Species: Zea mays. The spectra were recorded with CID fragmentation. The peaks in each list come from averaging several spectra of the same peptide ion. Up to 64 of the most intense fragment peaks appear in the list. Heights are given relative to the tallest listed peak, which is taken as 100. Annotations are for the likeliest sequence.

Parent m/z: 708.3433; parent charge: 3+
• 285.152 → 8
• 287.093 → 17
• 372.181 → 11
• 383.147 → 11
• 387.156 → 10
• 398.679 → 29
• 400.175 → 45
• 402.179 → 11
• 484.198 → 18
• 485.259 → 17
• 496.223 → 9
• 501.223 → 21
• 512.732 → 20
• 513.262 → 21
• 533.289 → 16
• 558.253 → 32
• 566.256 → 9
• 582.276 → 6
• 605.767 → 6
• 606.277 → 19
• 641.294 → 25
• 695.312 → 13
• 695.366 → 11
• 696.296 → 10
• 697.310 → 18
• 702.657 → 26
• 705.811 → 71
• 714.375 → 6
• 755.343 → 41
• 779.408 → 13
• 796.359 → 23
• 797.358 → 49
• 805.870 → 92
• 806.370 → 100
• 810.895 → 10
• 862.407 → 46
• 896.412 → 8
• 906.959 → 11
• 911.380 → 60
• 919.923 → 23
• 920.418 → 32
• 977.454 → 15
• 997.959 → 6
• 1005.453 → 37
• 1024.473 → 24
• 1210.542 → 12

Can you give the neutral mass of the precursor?
2122.008 Da, found by subtracting 1.00728 from the m/z and multiplying the difference by 3.

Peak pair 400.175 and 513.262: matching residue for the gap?
Gap: 113.087 | Match: leucine or isoleucine (L/I) | Residue mass: 113.084

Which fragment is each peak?
y4 at 501.223, y5 +G at 558.253, y6 +H at 695.312, y7 +T at 796.359, y7^2 at 398.679, y8 +N[Deamidated] at 911.380, y9 +L at 1024.473, y9^2 at 512.732, y10 +W at 1210.542, y10^2 at 605.767, y11^2 +A at 641.294, y12^2 +E at 705.811, y13^2 +V at 755.343, y14^2 +T at 805.870, y15^2 +I at 862.407, y16^2 +D at 919.923, y18^2 +GN at 1005.453, b3 +LGN at 285.152, b4 +D at 400.175, b5 +I at 513.262, y3-NH3 at 387.156, y4-NH3 at 484.198, y12-NH3^2 at 697.310, y14-NH3^2 at 797.358, b4-NH3 at 383.147, b5-NH3 at 496.223, b7-H2O at 695.366, b9-NH3 at 896.412, a4 at 372.181, a5 at 485.259, parent-NH3^3 at 702.657, int. GND at 287.093, y14^2 iso1 at 806.370, y16^2 iso1 at 920.418

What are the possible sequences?
LGNDITVEAWLN[Deamidated]THGPNDR
Estimated probability: 0.99
Other possibilities: -

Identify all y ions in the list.
y4, y5, y6, y7, y8, y9, y10, y11, y12, y13, y14, y15, y16 and y18.